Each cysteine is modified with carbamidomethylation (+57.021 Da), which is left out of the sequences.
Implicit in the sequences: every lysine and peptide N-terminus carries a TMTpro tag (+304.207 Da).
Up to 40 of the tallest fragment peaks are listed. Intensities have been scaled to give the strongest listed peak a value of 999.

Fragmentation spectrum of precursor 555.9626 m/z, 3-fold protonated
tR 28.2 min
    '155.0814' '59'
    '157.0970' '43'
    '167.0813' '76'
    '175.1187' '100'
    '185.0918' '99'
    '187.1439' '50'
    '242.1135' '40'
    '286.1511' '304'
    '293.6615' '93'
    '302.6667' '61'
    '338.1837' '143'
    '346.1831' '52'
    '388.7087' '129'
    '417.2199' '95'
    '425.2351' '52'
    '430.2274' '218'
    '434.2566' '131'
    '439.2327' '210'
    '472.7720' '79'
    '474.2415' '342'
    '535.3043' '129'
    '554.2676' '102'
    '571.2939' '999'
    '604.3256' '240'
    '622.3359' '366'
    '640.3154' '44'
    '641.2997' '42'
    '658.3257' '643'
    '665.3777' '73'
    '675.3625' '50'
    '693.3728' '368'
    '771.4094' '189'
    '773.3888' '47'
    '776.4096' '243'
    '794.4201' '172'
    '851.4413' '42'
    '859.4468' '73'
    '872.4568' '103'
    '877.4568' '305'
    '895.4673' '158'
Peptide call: ETSATTLSPGAGNR
Assignment confidence: high, 99%
Mods: only the fixed ones | Molecular formula: C62[13C]7H117N19[15N]2O26 | Calculated mass: 1664.8654 Da | Matched intensity: 82% | Bond coverage: 12 of 13 | Organism: Mus musculus
Fragment annotation: 175.1187 [y(1)]; 346.1831 [y(3)]; 417.2199 [y(4)]; 474.2415 [y(5)]; 571.2939 [y(6)]; 286.1511 [y(6) 2+]; 658.3257 [y(7)]; 771.4094 [y(8)]; 872.4568 [y(9)]; 434.2566 [b(1)]; 535.3043 [b(2)]; 622.3359 [b(3)]; 693.3728 [b(4)]; 794.4201 [b(5)]; 895.4673 [b(6)]; 554.2676 [y(6)-NH3]; 640.3154 [y(7)-H2O]; 641.2997 [y(7)-NH3]; 604.3256 [b(3)-H2O]; 675.3625 [b(4)-H2O]; 776.4096 [b(5)-H2O]; 877.4568 [b(6)-H2O]; 665.3777 [a(4)]; 155.0814 [int. PG]; 157.0970 [int. SP-CO]; 167.0813 [int. SP-H2O]; 185.0918 [int. SP]; 242.1135 [int. SPG]

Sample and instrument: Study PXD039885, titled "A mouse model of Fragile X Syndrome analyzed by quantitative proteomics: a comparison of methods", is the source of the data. Species sampled: Mus musculus. Recorded for this sample: material: cerebellum; tmt mix: wild type and Fmr1 knockout. Protease: trypsin. The spectra come from Orbitrap Eclipse, and fragmentation was by HCD.